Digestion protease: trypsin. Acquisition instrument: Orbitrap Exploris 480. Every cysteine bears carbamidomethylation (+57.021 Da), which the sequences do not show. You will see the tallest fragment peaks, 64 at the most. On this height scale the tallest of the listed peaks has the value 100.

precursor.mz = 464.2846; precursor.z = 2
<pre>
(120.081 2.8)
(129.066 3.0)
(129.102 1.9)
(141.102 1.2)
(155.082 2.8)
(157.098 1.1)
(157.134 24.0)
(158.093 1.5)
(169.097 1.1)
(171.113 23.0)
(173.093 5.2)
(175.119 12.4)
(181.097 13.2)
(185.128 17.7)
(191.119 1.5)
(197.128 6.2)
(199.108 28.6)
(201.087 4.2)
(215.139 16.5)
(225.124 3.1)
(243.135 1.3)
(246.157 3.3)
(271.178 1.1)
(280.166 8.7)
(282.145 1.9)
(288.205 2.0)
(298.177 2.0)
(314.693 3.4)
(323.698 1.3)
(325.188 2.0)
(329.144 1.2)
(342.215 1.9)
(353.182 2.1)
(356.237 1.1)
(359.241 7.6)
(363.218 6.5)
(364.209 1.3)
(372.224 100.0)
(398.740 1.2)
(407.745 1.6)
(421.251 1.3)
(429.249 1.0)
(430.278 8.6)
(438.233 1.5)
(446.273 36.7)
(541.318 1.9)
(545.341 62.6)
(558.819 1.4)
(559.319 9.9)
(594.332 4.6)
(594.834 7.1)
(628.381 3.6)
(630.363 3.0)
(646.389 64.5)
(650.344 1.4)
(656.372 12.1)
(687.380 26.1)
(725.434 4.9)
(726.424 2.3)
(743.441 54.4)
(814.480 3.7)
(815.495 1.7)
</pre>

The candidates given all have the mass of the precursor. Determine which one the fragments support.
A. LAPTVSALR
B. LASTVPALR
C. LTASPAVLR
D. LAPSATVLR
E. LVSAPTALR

Candidate A. Matched b and y ions: 12 for A, 8 for B, 5 for C, 9 for D and 7 for E.

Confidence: 99%
Labelled peaks: 175.119 y1 | 288.205 y2 | 359.241 y3 | 446.273 y4 | 545.341 y5 | 646.389 y6 | 323.698 y6 2+ | 743.441 y7 | 372.224 y7 2+ | 814.480 y8 | 407.745 y8 2+ | 185.128 b2 | 158.093 y1-NH3 | 271.178 y2-NH3 | 342.215 y3-NH3 | 429.249 y4-NH3 | 628.381 y6-H2O | 314.693 y6-H2O 2+ | 725.434 y7-H2O | 363.218 y7-H2O 2+ | 398.740 y8-H2O 2+ | 157.134 a2 | 141.102 internal AP-CO | 169.097 internal AP | 171.113 internal PT-CO | 181.097 internal PT-H2O | 199.108 internal PT | 280.166 internal PTV-H2O | 298.177 internal PTV